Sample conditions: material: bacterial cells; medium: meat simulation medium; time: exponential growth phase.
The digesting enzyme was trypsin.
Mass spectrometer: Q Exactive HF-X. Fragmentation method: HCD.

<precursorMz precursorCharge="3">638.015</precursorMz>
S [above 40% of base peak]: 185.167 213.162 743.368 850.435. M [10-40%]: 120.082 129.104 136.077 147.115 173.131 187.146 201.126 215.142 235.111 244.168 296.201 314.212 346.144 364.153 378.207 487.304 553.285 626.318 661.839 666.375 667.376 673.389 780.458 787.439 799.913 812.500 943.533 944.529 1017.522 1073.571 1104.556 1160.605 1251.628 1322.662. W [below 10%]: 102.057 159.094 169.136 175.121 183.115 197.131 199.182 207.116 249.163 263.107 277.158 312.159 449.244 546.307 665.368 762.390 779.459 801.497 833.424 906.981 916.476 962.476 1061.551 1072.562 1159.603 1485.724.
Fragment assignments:
147.115  y1 +K
244.168  y2 +P
487.304  y4 +SR
673.389  y5 +W
916.476  y7 +EN
1017.522  y8 +T
1104.556  y9 +S
1251.628  y10 +F
626.318  y10^2+
1322.662  y11 +A
661.839  y11^2+
1485.724  y12 +Y
743.368  y12^2+
799.913  y13^2+ +L
850.435  y14^2+ +T
906.981  y15^2+ +L
213.162  b2 +VL
314.212  b3 +T
129.104  y1-18
296.201  b3-18
185.167  a2
187.146  int LT-28
197.131  int LT-18
207.116  int YA-28
215.142  int LT
235.111  int YA
249.163  int LY-28
277.158  int LY
378.207  int TLY
449.244  int TLYA
102.057  Imm-E
120.082  Imm-F
136.077  Imm-Y
159.094  Imm-W
Top candidate: VLTLYAFSTENWSRPK
Assignment confidence: 99%
Molecular formula: C89H134N22O25
Calculated monoisotopic mass: 1910.9890 Da
Explained intensity: 68%
Bonds covered: 13 of 15
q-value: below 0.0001
Neutral mass: 1911.023 Da